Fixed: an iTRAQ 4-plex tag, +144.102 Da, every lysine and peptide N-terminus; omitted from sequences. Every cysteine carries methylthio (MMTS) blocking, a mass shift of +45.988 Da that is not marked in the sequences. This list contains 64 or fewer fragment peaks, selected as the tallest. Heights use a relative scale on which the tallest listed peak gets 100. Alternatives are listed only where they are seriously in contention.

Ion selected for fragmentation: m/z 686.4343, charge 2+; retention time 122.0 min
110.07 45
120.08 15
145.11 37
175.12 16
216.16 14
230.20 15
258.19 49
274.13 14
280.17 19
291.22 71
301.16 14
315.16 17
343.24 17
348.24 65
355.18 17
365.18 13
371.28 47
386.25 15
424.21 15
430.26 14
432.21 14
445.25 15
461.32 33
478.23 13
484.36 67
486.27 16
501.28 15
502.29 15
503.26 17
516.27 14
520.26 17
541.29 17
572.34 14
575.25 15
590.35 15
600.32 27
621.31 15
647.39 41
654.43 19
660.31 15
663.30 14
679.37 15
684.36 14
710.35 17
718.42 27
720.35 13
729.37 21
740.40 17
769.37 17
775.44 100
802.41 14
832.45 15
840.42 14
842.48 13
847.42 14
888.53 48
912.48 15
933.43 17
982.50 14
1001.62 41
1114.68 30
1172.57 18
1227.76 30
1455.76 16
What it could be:
1. LLLLGAGELGK - 0.99
Modified residues: only the fixed ones; Formula: C58[13C]6H114N14[15N]2O16; Precursor mass error: -14.6 ppm; Bonds covered: 9 of 10; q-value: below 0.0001; Protein match: Formate-dependent phosphoribosylglycinamide formyltransferase (purT, A0A2W1K090); Residues: 14-24; Stretches of unproven order: G7-E8
Assigned peaks:
cleaved tag	145.11
a1+	230.20
b1+	258.19
y1+	291.22
y2+	348.24
b2+	371.28
y3+	461.32
b3+	484.36
y5+	647.39
y6+	718.42
y7+	775.44
y8+	888.53
y9+	1001.62
y10+	1114.68

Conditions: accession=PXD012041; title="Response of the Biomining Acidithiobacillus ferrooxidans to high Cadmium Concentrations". The sample originates from Acidithiobacillus ferrooxidans ATCC 53993. The enzyme used for digestion was trypsin. Measured on TripleTOF 5600.